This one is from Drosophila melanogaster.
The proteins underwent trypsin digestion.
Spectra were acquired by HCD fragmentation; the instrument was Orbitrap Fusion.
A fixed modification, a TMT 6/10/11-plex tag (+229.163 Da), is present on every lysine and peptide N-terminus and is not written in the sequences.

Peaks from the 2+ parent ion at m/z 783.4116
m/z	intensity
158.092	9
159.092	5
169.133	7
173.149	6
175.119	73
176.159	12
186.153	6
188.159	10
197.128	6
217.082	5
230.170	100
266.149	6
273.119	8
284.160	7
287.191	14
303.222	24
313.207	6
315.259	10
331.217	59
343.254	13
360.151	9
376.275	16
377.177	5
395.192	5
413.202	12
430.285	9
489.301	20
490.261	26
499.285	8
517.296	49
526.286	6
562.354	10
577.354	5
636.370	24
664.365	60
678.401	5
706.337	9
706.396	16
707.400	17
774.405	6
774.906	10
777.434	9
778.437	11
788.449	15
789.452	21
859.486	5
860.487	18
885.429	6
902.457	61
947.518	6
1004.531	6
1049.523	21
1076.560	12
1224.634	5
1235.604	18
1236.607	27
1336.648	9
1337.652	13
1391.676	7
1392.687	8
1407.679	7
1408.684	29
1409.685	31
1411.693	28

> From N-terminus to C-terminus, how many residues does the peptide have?
Length: 11 residues.

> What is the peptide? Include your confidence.
TWFPVSELSDR
Certainty: 0.99
Could also be: nothing close

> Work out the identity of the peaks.
y1-NH3 158.092, W immonium 159.092, internal-PV-CO 169.133, y1 175.119, internal-PV 197.128, internal-SE 217.082, cleaved tag 230.170, internal-PVS-H2O 266.149, y2-NH3 273.119, internal-PVS 284.160, a1 303.222, b1 331.217, y3-NH3 360.151, y3 377.177, internal-PVSE 413.202, a2 489.301, y4 490.261, b2-H2O 499.285, b2 517.296, internal-PVSEL 526.286, a3 636.370, b3 664.365, y6 706.337, precursor-H2O²⁺ 774.405, precursor-H2O²⁺ 13C 774.906, b5 860.487, y8-NH3 885.429, y8 902.457, b6 947.518, y9 1049.523, b7 1076.560, y10 1235.604, y10 13C 1236.607

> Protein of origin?
Protein tyrosine phosphatase 36E, isoform A (Ptp36E, Q9VJ95), residues 375 to 385; it is shared, with other genes numbering 1.

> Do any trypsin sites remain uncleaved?
Missed sites: 0.

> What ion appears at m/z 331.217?
The m/z 331.217 peak is b1, meaning the first residue (T), charge 1+.